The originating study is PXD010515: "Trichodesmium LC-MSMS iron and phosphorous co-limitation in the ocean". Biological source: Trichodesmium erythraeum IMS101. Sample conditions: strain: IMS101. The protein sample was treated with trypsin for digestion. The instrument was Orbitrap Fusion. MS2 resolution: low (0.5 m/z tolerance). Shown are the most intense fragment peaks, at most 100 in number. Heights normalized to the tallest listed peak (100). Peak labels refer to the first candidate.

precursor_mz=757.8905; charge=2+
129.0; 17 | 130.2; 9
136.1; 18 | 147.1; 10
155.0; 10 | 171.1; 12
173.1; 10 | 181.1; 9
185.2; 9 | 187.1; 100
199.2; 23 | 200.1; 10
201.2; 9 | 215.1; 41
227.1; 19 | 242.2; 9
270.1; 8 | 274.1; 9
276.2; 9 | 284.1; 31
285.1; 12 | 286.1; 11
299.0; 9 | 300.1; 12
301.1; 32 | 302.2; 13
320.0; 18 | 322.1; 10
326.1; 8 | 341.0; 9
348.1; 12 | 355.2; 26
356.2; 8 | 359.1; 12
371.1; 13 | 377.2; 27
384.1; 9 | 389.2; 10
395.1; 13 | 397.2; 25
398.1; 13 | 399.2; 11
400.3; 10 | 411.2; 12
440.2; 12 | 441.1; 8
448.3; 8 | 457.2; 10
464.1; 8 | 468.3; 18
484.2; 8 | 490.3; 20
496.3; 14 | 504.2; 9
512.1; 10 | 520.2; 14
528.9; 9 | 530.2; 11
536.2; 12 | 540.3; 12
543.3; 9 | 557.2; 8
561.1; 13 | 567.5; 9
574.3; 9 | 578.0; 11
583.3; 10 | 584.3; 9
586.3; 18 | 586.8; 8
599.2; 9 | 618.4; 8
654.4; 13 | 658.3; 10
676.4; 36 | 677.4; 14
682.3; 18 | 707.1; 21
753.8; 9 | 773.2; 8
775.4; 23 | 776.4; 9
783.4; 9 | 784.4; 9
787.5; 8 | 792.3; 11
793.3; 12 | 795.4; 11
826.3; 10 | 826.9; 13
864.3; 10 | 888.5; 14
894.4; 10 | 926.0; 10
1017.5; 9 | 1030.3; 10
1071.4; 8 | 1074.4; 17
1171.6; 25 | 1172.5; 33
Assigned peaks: 147.1 [y1 +K]; 276.2 [y2 +E]; 377.2 [y3 +T]; 490.3 [y4 +I]; 676.4 [y5 +W]; 775.4 [y6 +V]; 888.5 [y7 +L]; 1017.5 [y8 +E]; 1074.4 [y9 +G]; 1171.6 [y10 +P]; 586.3 [y10^2]; 215.1 [b2 +DV]; 441.1 [b4 +EP]; 658.3 [y5-18]; 326.1 [b3-18]; 187.1 [a2]; 677.4 [y5 M+1]; 776.4 [y6 M+1]
What it could be:
1. DVEPGELVWITEK (high, 99%)
Mods: none; Elemental formula: C69H107N15O23; Monoisotopic mass: 1513.7664 Da; Error: +0.0 ppm; Cleavages seen: 11 of 12; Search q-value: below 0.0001; Source protein: Amidophosphoribosyltransferase (purF, Q10YB6); Position in protein: 239-251; Precursor neutral mass: 1513.766 Da; Order taken from the database: D1-V2